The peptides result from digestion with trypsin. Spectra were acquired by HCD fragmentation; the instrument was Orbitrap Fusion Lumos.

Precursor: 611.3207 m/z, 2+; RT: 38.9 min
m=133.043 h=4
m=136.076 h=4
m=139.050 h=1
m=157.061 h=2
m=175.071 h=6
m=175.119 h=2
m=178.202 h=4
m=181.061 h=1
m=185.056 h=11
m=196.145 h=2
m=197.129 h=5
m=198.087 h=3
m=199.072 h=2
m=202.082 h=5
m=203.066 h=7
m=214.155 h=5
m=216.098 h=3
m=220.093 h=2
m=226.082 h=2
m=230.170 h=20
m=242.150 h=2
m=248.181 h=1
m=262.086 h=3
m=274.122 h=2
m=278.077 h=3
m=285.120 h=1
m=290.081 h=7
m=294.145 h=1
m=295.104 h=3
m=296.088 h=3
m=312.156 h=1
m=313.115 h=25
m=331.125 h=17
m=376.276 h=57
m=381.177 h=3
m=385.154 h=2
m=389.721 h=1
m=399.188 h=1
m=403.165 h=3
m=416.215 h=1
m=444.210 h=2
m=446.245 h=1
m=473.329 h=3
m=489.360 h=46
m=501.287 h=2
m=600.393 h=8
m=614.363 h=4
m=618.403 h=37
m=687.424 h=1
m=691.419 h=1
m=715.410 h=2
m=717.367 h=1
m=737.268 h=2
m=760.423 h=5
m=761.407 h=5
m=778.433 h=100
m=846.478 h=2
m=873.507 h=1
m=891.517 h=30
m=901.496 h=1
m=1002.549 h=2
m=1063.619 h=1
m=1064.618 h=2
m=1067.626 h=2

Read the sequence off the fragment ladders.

Neutral mass 1220.627 Da (precursor m/z 611.3207, 2+).

For the y series, read from the C-terminus and start from water plus a proton (19.018):
y1 376.276: +357.258 = K(+229.16)
y2 489.360: +113.084 = L/I
y3 618.403: +129.043 = E
y4 778.433: +160.030 = C(+57.02)
y5 891.517: +113.084 = L/I
MH+ - last y ion: 330.12 = a gap that this step does not resolve

b fragments, read from the N-terminus, starting with one proton (1.007):
b2 203.066: +202.059 = tentatively A + M, or D + S, order unknown
b3 331.125: +128.059 = Q
b4 444.210: +113.085 = L/I

Partial sequence: <202.059>QLC(cam)ELK(tmt). Mass does not tell L from I, so L stands for either.

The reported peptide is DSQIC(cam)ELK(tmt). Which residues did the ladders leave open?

DS weighs 202.059, for the gap of 202.059.
The whole peptide comes to 1220.627 Da, against 1220.627 measured.

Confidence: firm
Interpreted peaks: y1 376.28; y2 489.36; y3 618.40; y4 778.43; y4^2 389.72; y5 891.52; b2 203.07; b3 331.13; b4 444.21; y3-18 600.39; y4-18 760.42; y4-17 761.41; y5-18 873.51; y6-17 1002.55; y6-18^2 501.29; b2-18 185.06; b3-18 313.12; a2 175.07; a4 416.22; int(SQ-18) 198.09; int(QI-28) 214.16; int(SQ) 216.10; int(QI) 242.15; int(C(cam)E-28) 262.09; int(IC(cam)) 274.12; int(C(cam)E) 290.08; int(IC(cam)E-18) 385.15; int(IC(cam)E) 403.17; C(cam) immonium 133.04; intact tag 230.17